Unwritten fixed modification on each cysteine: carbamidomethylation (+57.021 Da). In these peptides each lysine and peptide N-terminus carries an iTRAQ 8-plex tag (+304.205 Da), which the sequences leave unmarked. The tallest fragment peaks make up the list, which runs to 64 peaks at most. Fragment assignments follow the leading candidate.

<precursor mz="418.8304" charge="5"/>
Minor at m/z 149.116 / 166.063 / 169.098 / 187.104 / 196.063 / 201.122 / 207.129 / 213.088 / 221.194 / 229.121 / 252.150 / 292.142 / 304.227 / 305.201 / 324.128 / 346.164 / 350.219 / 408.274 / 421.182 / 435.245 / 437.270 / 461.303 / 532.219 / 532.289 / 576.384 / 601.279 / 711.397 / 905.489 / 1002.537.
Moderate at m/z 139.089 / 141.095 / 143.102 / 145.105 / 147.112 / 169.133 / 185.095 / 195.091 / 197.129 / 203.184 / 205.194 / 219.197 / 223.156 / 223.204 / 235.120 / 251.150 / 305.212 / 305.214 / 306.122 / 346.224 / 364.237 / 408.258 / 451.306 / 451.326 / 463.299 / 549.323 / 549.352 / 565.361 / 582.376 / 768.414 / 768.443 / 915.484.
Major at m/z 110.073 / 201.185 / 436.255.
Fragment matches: 451.326 y1, 711.397 y3, 768.414 y4, 905.489 y5, 1002.537 y6, 436.255 b1, 408.258 a1, 292.142 internal-PHG, 421.182 internal-EPHG, 110.073 H immonium, 305.214 intact tag
Top hit: MIVDPVEPHGEMK
ID confidence: 99%
Modified residues: only the fixed ones
Molecular formula: C78[13C]14H152N22[15N]2O26S2
Error: -0.3 ppm
Explained intensity: 27%
Cleavages seen: 6 of 12
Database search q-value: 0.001
Source protein: Tripartite motif containing 28 (TRIM28, A0ABI8AP92)
Protein's organism: Felis catus
Neutral mass: 2089.116 Da

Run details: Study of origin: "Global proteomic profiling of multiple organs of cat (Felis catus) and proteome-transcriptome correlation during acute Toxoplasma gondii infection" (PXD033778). Sample organism: Felis catus. Digestion protease: trypsin. Tandem mass spectra were obtained on TripleTOF 5600.